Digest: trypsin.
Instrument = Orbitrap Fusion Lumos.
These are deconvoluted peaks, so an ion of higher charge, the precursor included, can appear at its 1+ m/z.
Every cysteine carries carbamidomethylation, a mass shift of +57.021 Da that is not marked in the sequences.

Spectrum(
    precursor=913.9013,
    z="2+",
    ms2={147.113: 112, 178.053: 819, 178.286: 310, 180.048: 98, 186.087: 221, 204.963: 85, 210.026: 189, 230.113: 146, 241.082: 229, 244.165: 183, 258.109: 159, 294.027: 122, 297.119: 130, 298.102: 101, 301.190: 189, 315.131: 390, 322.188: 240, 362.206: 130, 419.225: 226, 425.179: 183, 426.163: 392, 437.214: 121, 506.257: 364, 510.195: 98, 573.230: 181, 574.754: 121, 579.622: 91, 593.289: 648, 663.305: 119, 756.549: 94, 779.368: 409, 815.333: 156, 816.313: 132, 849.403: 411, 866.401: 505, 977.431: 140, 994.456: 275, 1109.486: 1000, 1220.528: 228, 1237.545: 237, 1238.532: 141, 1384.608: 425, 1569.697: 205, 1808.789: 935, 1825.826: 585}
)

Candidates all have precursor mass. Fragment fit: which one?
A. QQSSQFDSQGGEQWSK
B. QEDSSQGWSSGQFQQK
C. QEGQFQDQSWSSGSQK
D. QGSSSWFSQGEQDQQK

Option C, QEGQFQDQSWSSGSQK. Count of matched b and y ions: 1 for A, 3 for B, 14 for C and 2 for D.

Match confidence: 99%
Labelled peaks: 147.113 is y(1); 186.087 is int GQ; 230.113 is a(2); 241.082 is b(2)-NH3; 258.109 is b(2); 297.119 is b(3)-H2O; 298.102 is b(3)-NH3; 315.131 is b(3); 362.206 is y(3); 419.225 is y(4); 425.179 is b(4)-H2O; 426.163 is b(4)-NH3; 506.257 is y(5); 573.230 is b(5)-NH3; 593.289 is y(6); 779.368 is y(7); 815.333 is b(7)-H2O; 816.313 is b(7)-NH3; 866.401 is y(8); 977.431 is y(9)-NH3; 994.456 is y(9); 1109.486 is y(10); 1220.528 is y(11)-NH3; 1237.545 is y(11); 1384.608 is y(12); 1569.697 is y(14)